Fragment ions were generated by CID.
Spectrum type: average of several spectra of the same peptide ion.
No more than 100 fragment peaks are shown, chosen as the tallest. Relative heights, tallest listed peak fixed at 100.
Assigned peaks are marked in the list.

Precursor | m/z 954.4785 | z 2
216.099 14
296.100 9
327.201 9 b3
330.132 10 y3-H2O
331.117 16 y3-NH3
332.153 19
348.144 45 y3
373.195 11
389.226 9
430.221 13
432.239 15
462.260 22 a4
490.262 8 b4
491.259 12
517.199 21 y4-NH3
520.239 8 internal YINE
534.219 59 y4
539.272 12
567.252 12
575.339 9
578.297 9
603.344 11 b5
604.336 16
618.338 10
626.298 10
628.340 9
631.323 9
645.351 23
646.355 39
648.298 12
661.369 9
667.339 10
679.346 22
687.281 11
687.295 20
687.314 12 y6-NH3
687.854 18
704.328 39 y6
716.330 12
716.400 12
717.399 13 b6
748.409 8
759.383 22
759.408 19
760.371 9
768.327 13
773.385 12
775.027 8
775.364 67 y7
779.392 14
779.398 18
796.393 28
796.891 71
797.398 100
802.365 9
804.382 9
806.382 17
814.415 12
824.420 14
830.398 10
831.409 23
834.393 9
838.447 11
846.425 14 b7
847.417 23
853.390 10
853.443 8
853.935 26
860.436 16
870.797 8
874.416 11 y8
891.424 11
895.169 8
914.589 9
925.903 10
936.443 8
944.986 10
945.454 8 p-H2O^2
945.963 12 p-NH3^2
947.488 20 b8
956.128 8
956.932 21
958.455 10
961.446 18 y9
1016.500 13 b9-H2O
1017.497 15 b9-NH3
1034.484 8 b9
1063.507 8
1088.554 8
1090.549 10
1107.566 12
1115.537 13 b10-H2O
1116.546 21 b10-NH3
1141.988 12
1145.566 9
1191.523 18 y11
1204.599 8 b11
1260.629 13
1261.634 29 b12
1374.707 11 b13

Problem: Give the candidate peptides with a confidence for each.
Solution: {"LVNYINETSVAGLWSQN": "almost certain, 99%"}

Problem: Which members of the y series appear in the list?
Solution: y3, y4, y6, y7, y8, y9 and y11.

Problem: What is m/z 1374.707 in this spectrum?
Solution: For m/z 1374.707, the assignment is b13: the first 13 residues (LVNYINETSVAGL), charge 1+.

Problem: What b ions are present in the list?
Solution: b3, b4, b5, b6, b7, b8, b9, b11, b12 and b13.